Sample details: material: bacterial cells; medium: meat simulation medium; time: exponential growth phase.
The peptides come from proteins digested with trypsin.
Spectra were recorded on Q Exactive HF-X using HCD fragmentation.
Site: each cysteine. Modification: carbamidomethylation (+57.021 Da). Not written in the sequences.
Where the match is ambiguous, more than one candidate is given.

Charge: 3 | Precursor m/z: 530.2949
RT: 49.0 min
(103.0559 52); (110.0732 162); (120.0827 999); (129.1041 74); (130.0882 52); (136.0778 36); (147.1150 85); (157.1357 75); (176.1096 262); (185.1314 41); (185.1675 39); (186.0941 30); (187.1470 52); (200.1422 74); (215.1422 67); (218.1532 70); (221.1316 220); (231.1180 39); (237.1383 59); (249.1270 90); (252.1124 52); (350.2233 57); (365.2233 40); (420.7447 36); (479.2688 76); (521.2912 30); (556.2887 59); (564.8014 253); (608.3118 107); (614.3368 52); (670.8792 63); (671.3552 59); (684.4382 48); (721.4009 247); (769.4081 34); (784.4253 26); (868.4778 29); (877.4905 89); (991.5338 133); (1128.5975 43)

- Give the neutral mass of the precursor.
  1587.863 Da, i.e. (m/z − 1.00728) × 3.

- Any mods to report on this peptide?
  No, none.

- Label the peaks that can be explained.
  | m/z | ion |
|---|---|
| 147.1150 | y_1 +K |
| 218.1532 | y_2 +A |
| 365.2233 | y_3 +F |
| 479.2688 | y_4 +N |
| 608.3118 | y_5 +E |
| 721.4009 | y_6 +I |
| 877.4905 | y_8 +GV |
| 991.5338 | y_9 +N |
| 1128.5975 | y_10 +H |
| 564.8014 | y_10^2+ |
| 614.3368 | y_11^2+ +V |
| 670.8792 | y_12^2+ +L |
| 249.1270 | b_2 +FT |
| 769.4081 | b_7 |
| 868.4778 | b_8 +V |
| 129.1041 | y_1-18 |
| 130.0882 | y_1-17 |
| 200.1422 | y_2-18 |
| 556.2887 | y_10-17^2+ |
| 231.1180 | b_2-18 |
| 221.1316 | a_2 |
| 187.1470 | int. TL-28 |
| 215.1422 | int. TL |
| 237.1383 | int. VH |
| 252.1124 | int. HN |
| 350.2233 | int. LVH |
| 110.0732 | imm. H |
| 120.0827 | imm. F |

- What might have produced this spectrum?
  FTLVHNGVIENFAK (prob. 0.99)

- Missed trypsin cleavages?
  The peptide contains none.

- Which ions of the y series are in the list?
  y1, y2, y3, y4, y5, y6, y8, y9, y10, y11 and y12.

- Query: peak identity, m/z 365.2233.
  m/z 365.2233, ion y_3, the last 3 residues (FAK), charge 1+.

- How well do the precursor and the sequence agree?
  Referenced to the computed m/z of 530.2876, the error is +13.8 ppm.